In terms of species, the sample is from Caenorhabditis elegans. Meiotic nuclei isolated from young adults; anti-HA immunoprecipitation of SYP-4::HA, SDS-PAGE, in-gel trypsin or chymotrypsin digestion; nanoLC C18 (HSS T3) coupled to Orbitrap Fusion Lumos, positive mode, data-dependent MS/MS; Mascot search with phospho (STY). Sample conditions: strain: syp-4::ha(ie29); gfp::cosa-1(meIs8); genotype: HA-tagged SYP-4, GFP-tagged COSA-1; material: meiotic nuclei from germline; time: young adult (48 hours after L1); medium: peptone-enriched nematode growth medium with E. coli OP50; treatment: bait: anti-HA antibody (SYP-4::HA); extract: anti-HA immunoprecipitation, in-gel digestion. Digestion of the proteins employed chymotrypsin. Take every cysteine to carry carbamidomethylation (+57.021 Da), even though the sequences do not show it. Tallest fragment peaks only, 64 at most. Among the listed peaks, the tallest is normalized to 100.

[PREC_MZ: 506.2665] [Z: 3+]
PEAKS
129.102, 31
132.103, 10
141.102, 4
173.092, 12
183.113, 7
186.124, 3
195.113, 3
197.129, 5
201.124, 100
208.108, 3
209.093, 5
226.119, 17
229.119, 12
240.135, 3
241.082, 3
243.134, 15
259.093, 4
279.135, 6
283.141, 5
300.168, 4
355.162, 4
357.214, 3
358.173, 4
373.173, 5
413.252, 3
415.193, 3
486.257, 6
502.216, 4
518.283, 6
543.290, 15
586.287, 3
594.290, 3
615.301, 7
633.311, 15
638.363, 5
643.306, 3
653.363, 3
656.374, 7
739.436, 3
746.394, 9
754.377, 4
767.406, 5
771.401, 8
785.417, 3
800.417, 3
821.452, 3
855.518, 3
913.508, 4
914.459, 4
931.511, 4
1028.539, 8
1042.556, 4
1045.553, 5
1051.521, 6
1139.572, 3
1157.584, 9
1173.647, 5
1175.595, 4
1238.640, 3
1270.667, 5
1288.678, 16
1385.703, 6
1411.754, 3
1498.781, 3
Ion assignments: y1+ (132.103) | y4+ (518.283) | y5+ (633.311) | y6+ (746.394) | y8+ (931.511) | y9+ (1045.553) | y10+ (1173.647) | y11+ (1288.678) | b2+ (229.119) | b5+ (586.287) | b6+ (643.306) | b7+ (771.401) | b12+ (1385.703) | y2-H2O+ (243.134) | y5-H2O+ (615.301) | y8-H2O+ (913.508) | y11-H2O+ (1270.667) | b7-NH3+ (754.377) | b11-H2O+ (1238.640) | a2+ (201.124) | int(GK) (186.124) | int(EE-H2O) (241.082) | int(EE) (259.093) | int(KNG) (300.168) | int(DKE-H2O) (355.162) | int(LDK) (357.214) | int(DKN) (358.173) | int(DKE) (373.173) | int(NGKI) (413.252) | int(DKNG) (415.193) | int(IDKE) (486.257) | int(DKEE) (502.216)
Best candidate: DLDKNGKIDKEEL [0.99]
Mods: none; Formula: C64H109N17O25; Error: -0.3 ppm; Protein match: Glucosidase 2 subunit beta (CELE_ZK1307.8, G5EC87); Position in protein: 227-239; Measured neutral mass: 1515.778 Da; Order taken from the database: D1-L2, K10-E12